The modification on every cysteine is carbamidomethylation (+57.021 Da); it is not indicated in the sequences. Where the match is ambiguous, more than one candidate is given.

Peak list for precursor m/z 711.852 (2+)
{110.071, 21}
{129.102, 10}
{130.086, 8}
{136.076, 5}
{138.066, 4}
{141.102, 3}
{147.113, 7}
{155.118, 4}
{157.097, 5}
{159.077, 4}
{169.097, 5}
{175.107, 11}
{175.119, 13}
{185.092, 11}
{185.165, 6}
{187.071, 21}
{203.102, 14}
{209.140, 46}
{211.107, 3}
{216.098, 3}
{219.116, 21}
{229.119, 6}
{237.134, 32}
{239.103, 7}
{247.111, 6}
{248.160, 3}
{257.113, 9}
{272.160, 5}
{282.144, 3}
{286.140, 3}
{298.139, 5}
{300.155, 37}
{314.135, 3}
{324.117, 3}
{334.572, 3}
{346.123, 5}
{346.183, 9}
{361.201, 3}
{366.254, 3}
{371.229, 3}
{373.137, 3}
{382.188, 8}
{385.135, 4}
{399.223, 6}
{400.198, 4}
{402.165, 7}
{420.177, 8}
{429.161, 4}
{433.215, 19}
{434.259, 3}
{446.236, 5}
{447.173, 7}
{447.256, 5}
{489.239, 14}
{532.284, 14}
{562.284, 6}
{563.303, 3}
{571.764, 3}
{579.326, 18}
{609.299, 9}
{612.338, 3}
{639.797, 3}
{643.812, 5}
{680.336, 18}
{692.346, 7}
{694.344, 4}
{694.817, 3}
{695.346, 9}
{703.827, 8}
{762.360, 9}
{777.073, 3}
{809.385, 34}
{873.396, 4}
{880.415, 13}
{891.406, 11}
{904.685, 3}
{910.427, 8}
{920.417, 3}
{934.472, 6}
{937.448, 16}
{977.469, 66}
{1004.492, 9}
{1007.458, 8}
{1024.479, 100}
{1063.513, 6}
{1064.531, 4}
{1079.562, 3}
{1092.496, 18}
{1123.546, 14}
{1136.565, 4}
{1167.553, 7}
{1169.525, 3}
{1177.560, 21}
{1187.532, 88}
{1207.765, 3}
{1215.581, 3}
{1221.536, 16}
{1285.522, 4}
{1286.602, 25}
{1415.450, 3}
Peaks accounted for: 136.076 -> Y immonium, 159.077 -> a2, 175.119 -> y1, 187.071 -> b2, 272.160 -> a3, 282.144 -> b3-H2O, 300.155 -> b3, 346.183 -> y3, 371.229 -> a4, 399.223 -> b4, 433.215 -> y4, 532.284 -> y5, 695.346 -> y6, 809.385 -> y7, 920.417 -> y8-NH3, 937.448 -> y8, 1007.458 -> y9-NH3, 1024.479 -> y9, 1123.546 -> y10
ID: GELVSQNYVSGNR - very high
Modifications: none
Formula: C59H95N19O22
Monoisotopic mass: 1421.6899 Da
Matched intensity: 30%
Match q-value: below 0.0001
Organism: Prevotella intermedia
Probable second peptide in the scan: M[+15.9949]VNEELEESVTK, charge 2, m/z 712.33; its peaks: 147.113 -> y1, 247.111 -> b2, 248.160 -> y2, 434.259 -> y4, 563.303 -> y5, 692.346 -> y6, 934.472 -> y8, 1063.513 -> y9, 1177.560 -> y10

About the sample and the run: Sample origin: Prevotella intermedia ATCC 25611 = DSM 20706. Experimental condition: strain: ATCC 25611. Protein digestion was performed with trypsin. For these measurements the instrument was Orbitrap Fusion Lumos.